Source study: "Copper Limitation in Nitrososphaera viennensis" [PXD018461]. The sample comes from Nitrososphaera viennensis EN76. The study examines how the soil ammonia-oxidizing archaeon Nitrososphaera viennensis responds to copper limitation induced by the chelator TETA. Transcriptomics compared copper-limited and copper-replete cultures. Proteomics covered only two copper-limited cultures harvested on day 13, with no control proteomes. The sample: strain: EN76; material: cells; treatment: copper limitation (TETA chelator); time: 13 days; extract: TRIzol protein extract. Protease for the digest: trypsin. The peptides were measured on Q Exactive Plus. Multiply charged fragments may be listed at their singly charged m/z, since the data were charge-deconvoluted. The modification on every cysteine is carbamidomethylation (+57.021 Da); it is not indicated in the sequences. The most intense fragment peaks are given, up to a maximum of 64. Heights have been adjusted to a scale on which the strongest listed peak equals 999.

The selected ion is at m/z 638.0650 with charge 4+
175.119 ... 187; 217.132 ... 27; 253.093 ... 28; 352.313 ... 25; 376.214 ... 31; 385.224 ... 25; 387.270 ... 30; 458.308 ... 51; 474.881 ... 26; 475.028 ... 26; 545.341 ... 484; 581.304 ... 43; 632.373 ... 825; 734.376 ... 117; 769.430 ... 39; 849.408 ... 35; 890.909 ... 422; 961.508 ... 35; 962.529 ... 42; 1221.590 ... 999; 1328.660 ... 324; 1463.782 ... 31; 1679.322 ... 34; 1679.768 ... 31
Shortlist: {"ATYRIEDRTDPFEADHSSALVR": "90%"}
Molecular formula: C109H169N33O38 | Precursor mass error: +0.1 ppm | Share of listed intensity explained: 92% | Bonds covered: 9 of 21 | Source protein: Putative [LysW]-lysine/[LysW]-ornithine hydrolase (lysK, A0A060HLK9) | Taxon: Nitrososphaera viennensis
Marked peaks: 175.119 y1, 387.270 y3, 458.308 y4, 545.341 y5, 632.373 y6, 769.430 y7, 385.224 y7(2+), 1328.660 y12, 734.376 b6, 849.408 b7, 1221.590 b10, 890.909 b15(2+), 376.214 y7-H2O(2+), 253.093 internal DH